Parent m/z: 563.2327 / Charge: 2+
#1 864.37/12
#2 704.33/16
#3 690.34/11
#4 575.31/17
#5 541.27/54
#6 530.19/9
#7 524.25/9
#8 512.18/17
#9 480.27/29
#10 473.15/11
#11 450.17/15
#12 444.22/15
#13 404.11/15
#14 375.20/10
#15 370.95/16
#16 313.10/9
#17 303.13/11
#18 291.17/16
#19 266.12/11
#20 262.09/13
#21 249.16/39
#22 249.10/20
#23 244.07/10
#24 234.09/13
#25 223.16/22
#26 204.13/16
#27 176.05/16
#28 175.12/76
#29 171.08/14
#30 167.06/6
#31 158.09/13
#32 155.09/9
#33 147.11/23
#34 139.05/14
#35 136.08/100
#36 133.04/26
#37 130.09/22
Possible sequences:
1) C[+57.0215]TC[+57.0215]YPPGDR, probability 0.90
Calculated monoisotopic mass: 1124.4379 Da
Share of listed intensity explained: 49%
Protein match: Integrin beta-like protein 1 (ITGBL1, A0A9L0SZM1)
Protein positions: 346-354
Observed mass: 1124.451 Da
Peak assignments:
133.04 a1+
136.08 imm Y
158.09 y1-NH3+
175.12 y1+
234.09 a2+
244.07 b2-H2O+
262.09 b2+
404.11 b3-H2O+
444.22 y4+
524.25 y5-NH3+
541.27 y5+
704.33 y6+
864.37 y7+

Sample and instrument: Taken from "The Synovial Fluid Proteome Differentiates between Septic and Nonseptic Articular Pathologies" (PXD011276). Organism: Equus caballus. Sample conditions: material: synovial fluid; health: healthy; collection: post mortem, abattoir; extract: ProteoMiner low-abundance protein enrichment, on-bead tryptic digest. Proteolysis was carried out with trypsin. The mass spectrometer used for acquisition was Q Exactive.